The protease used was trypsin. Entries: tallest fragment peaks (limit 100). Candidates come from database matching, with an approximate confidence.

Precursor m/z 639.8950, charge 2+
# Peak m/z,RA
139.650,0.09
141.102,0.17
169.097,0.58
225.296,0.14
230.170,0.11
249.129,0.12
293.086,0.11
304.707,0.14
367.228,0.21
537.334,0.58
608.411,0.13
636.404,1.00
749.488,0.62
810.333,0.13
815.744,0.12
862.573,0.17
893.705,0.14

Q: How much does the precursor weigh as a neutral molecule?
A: Computed: 1277.775 Da. Method: (m/z − 1.00728) × 2.

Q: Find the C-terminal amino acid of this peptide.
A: Methionine (M)

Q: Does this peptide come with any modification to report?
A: Yes, list a TMT 6/10/11-plex tag on the N-terminus.

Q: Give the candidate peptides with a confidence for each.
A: [TMT6plex]-HLGVILPAVM (almost certain)

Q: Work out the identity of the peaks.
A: {"b4": 636.404, "b5": 749.488, "b3": 537.334, "int. PA": 169.097, "b1": 367.228, "b6": 862.573, "int. PA-CO": 141.102, "a4": 608.411, "y2": 249.129, "whole tag": 230.170}

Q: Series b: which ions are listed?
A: b1, b3, b4, b5 and b6.